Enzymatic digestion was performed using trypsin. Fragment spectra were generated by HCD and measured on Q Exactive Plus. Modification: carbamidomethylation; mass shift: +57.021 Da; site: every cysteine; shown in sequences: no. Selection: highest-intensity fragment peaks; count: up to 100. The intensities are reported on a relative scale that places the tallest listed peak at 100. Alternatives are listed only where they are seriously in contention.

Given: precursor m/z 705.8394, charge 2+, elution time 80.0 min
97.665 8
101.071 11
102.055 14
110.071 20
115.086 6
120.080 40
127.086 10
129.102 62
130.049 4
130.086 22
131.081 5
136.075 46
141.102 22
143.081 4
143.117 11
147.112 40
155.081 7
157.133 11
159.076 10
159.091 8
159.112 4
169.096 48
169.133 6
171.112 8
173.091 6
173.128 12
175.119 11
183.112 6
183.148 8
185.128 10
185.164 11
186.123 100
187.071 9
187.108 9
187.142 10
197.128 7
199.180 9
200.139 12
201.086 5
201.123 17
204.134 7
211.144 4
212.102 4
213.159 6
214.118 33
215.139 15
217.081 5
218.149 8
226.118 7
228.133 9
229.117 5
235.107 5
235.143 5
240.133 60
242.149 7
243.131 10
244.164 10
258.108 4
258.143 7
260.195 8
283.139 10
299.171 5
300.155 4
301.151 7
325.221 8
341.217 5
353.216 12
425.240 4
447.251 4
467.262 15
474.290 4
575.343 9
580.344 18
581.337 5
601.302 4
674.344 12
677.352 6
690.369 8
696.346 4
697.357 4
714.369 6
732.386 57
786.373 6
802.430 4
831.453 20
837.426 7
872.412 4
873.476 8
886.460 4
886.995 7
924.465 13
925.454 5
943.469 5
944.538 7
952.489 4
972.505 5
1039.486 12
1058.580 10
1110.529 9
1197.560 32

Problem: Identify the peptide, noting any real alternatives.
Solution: {"NVSADSFDTDVLK": "99%"}

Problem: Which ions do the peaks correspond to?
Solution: 186.12 is a(2) | 129.10 is y(1)-H2O | 240.13 is internal-VSA-H2O | 120.08 is immonium F | 147.11 is y(1) | 214.12 is b(2) | 1197.56 is y(11) | 130.09 is y(1)-NH3 | 924.47 is y(8) | 1039.49 is y(9) | 283.14 is b(3)-H2O | 1110.53 is y(10) | 575.34 is y(5) | 260.20 is y(2) | 690.37 is y(6) | 301.15 is b(3) | 837.43 is y(7) | 258.14 is internal-VSA | 474.29 is y(4)